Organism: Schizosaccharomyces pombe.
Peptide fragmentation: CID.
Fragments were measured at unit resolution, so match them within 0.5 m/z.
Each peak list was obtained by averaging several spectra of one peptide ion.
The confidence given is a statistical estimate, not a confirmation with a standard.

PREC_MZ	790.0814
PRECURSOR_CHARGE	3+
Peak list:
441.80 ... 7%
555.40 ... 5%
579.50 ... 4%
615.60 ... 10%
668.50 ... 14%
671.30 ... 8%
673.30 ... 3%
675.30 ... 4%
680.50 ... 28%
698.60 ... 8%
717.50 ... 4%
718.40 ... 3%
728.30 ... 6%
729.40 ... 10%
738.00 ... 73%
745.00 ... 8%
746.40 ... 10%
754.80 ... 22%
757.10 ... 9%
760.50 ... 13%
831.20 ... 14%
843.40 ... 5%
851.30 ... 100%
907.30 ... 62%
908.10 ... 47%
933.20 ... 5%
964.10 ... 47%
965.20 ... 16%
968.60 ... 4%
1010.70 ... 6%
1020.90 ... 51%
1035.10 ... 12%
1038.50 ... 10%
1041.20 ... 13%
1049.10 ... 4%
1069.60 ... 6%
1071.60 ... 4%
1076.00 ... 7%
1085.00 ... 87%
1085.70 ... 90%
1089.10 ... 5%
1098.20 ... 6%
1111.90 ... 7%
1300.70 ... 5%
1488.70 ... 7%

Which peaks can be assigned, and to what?
615.60 (y9^2), 680.50 (y10^2 +E), 738.00 (y11^2 +D), 851.30 (y13^2 +IL), 907.30 (y14^2 +L), 964.10 (y15^2 +L), 1020.90 (y16^2 +L), 1085.00 (y17^2 +E), 555.40 (b5), 668.50 (b6 +L), 1041.20 (b17^2), 671.30 (y10-H2O^2), 1076.00 (y17-H2O^2), 760.50 (y18-H2O^3)

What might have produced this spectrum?
AQELLLILDEYWNNHLDLR [0.99]

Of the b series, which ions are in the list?
b5, b6 and b17.

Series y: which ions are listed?
y9, y10, y11, y13, y14, y15, y16 and y17.

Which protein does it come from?
Endoribonuclease ysh1 (ysh1, O13794), residues 253 to 271.